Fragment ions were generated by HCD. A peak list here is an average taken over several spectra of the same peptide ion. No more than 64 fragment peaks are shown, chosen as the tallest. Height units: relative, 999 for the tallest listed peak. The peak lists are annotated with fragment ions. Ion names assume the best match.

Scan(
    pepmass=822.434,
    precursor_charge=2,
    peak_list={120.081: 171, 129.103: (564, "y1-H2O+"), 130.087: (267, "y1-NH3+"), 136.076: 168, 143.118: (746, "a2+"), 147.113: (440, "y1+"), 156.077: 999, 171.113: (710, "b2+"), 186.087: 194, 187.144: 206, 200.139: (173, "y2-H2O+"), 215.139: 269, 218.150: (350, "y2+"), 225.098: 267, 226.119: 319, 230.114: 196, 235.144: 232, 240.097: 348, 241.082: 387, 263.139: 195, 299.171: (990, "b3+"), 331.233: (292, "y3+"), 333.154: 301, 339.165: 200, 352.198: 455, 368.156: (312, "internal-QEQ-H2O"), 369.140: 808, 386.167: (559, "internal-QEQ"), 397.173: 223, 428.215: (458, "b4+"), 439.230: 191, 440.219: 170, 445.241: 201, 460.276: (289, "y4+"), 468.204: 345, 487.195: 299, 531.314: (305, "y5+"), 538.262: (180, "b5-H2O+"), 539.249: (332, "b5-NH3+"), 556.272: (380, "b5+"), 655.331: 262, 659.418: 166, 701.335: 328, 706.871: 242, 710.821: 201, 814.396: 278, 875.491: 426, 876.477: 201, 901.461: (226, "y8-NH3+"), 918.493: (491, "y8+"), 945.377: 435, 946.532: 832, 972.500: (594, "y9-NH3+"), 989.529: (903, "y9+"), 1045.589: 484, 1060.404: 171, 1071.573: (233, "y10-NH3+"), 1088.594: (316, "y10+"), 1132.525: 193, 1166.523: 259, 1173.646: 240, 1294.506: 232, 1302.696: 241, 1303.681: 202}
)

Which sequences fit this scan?
AVQEQVAS(carb)EKAELAK (0.99)

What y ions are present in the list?
y1, y2, y3, y4, y5, y8, y9 and y10.

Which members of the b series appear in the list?
b2, b3, b4 and b5.